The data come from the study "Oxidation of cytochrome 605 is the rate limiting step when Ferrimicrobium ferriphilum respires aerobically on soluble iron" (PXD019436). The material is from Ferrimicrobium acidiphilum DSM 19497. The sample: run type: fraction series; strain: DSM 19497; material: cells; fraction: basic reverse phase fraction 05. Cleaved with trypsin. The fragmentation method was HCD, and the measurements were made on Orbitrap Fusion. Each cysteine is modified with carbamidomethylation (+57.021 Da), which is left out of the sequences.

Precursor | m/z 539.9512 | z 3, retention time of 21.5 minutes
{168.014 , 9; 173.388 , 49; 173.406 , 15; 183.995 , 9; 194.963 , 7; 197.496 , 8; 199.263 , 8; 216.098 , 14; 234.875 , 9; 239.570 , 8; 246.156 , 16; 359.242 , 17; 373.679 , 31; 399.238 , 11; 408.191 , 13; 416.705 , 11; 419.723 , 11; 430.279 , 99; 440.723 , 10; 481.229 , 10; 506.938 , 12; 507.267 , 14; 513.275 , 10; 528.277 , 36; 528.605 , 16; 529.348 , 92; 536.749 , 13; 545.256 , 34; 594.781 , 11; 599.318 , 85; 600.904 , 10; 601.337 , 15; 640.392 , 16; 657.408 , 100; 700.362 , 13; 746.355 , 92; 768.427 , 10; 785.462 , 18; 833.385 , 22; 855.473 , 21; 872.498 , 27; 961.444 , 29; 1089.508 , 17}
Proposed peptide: RIEEAM[Oxidation]SQQVAIAR, 99%
Formula: C66H116N22O23S | Mass error: +0.8 ppm | Cleavages seen: 10 of 13 | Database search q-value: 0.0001 | Organism: Ferrimicrobium acidiphilum | Observed mass: 1616.832 Da
Fragment ions:
* 216.098 = int SQ
* 246.156 = y2
* 359.242 = y3
* 373.679 = b6++
* 399.238 = b3
* 408.191 = b7-H2O++
* 430.279 = y4
* 481.229 = b8++
* 528.277 = b4
* 529.348 = y5
* 536.749 = b9-NH3++
* 545.256 = b9++
* 599.318 = b5
* 657.408 = y6
* 746.355 = b6
* 785.462 = y7
* 833.385 = b7
* 855.473 = y8-NH3
* 872.498 = y8
* 961.444 = b8
* 1089.508 = b9